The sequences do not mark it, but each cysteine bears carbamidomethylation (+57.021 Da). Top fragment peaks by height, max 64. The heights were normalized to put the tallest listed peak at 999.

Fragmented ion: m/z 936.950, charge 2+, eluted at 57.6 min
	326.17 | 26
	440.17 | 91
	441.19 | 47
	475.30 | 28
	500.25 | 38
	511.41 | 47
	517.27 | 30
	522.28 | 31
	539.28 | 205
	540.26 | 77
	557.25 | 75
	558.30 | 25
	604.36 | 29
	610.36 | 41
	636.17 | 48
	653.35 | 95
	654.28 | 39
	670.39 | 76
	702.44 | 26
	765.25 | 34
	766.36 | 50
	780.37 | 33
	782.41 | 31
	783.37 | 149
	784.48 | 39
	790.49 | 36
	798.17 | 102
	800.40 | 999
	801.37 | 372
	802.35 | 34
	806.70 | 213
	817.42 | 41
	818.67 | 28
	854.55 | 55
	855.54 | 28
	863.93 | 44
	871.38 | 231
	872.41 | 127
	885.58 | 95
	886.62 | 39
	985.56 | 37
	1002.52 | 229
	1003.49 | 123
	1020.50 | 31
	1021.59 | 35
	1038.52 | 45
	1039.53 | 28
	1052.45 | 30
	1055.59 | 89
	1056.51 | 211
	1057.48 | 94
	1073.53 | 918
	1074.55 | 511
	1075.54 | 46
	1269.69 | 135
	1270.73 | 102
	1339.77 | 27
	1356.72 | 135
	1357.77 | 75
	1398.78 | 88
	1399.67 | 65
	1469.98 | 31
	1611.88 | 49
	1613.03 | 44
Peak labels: {"y4": 475.30, "y5 +E": 604.36, "y7 +PV": 800.40, "y8 +A": 871.38, "y10 +NA": 1056.51, "y13 +GKD": 1356.72, "b5": 517.27, "b7 +GK": 702.44, "b8 +D": 817.42, "b10 +NA": 1002.52, "b11 +A": 1073.53, "b13 +PV": 1269.69, "b14 +E": 1398.78, "b16 +NV": 1611.88, "b16^2+": 806.70, "y7-18": 782.41, "y7-17": 783.37, "y10-18": 1038.52, "b5-17": 500.25, "b6-17": 557.25, "b10-17": 985.56, "b11-18": 1055.59, "b6-17 isotope": 558.30, "y7-17 isotope": 784.48, "y7 isotope": 801.37, "y8 isotope": 872.41, "b10 isotope": 1003.49, "y10 isotope": 1057.48, "b11 isotope": 1074.55, "b13 isotope": 1270.73, "y13 isotope": 1357.77, "b14 isotope": 1399.67, "b16 isotope": 1613.03}
Proposed peptide: TSSQIGKDNAAPVENVNE (0.99)
Modifications: none; Elemental formula: C76H125N23O32; Intensity explained: 77%; Bonds covered: 8 of 17; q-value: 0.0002; Source protein: Eukaryotic translation initiation factor 4 gamma (tif471, Q10475); Residues: 132-149; Observed mass: 1871.885 Da; Order not fixed by the main ion series: T1-I5, G6-K7, N9-A10, P12-V13, N15-V16, N17-E18

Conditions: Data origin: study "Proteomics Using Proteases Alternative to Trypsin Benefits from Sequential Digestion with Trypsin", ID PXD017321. Sample: Schizosaccharomyces pombe OY26. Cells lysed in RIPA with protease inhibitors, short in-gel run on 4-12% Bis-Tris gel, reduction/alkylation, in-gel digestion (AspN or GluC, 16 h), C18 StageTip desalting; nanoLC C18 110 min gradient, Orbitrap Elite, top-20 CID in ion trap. Experimental condition: strain: oy26; material: whole cell lysate; extract: in-gel digest with GluC. The proteins had been digested by Glu-C. Instrument: LTQ Orbitrap Elite, CID. Fragments were measured at unit resolution, so match them within 0.5 m/z.